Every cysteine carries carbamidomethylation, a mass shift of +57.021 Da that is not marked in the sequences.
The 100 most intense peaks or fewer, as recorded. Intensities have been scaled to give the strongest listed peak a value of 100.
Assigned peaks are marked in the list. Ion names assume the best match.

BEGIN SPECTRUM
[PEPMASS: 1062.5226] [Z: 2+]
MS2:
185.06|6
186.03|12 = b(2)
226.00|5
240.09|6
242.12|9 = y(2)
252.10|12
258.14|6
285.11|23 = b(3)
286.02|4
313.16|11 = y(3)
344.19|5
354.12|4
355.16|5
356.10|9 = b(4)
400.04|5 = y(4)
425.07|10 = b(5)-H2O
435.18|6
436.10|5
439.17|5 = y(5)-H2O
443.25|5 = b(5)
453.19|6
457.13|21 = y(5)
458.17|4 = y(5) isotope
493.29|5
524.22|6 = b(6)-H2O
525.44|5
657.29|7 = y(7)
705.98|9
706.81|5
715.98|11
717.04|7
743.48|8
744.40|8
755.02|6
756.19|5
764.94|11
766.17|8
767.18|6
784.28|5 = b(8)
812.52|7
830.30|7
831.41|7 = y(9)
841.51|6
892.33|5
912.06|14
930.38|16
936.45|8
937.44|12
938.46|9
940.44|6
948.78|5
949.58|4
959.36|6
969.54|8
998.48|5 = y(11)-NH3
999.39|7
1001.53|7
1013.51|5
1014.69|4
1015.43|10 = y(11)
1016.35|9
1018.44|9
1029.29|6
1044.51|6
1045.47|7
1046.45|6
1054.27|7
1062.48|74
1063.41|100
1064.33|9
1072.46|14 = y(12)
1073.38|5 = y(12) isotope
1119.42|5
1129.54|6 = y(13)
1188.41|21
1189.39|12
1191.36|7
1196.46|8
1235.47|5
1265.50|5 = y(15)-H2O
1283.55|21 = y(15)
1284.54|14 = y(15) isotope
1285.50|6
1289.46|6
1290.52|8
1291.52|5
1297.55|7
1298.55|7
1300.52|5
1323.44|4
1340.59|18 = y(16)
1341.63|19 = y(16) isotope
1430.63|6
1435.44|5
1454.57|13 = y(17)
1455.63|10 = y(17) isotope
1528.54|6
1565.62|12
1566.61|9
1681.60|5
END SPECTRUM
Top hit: NAVASVQNGPGGGPSSSSIGSASK(+8.01)
Certainty: high
Calculated monoisotopic mass: 2123.0334 Da
Matched intensity: 29%
Bond coverage: 16 of 23
Protein match: THO complex subunit 2 (THOC2, Q8NI27)
Position in protein: 1195-1218
Taxon: Homo sapiens
Neutral mass: 2123.031 Da
Order not fixed by the main ion series: N1-A2, V6-Q7, P10-G11, P14-S15, S18-I19, S23-K24

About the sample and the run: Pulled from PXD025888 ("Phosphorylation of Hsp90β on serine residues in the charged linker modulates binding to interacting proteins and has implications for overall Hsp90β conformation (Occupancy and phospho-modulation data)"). The sample material stems from Homo sapiens. Instrument used: Orbitrap Fusion. The fragment scans are low resolution (about ±0.5 m/z).